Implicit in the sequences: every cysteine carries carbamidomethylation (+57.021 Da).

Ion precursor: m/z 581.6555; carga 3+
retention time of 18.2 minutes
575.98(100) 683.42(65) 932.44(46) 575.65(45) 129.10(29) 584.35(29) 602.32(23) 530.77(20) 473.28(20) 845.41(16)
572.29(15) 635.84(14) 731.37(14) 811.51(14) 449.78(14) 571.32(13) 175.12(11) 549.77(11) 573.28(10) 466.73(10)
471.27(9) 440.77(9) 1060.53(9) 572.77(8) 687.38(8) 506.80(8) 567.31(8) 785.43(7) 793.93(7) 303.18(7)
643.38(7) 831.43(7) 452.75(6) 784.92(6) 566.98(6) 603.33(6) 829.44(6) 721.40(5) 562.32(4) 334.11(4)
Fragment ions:
ion	m/z
y1 +R	175.12
y2 +Q	303.18
y4 +GI	473.28
y5 +E	602.32
y6 +E	731.37
y7 +N	845.41
y8 +S	932.44
y8++	466.73
y9 +K	1060.53
y9++	530.77
y14++	793.93
b4	471.27
b5 +L	584.35
b6 +V	683.42
b7 +K	811.51
b8++ +S	449.78
b9++ +N	506.80
b10++ +E	571.32
b11++ +E	635.84
b14++ +GIQ	784.92
b8-H2O++	440.77
b10-H2O++	562.32
precursor-H2O+++	575.65
precursor-NH3+++	575.98
b14++ 13C	785.43
Putative peptide: RQSVLVKSNEEGIQR
Confidence: 99%
Formula: C72H127N25O25 | Monoisotopic mass: 1741.9435 Da | Error: +0.7 ppm | Explained intensity: 79% | Bond coverage: 11 of 14 | Order not shown by the fragments: Q2-V4, G12-I13

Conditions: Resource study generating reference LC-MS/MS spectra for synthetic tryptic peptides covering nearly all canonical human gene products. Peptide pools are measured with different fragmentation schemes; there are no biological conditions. Sample conditions: run type: standard. Precursor fragmentation: HCD. Material: synthetic peptides.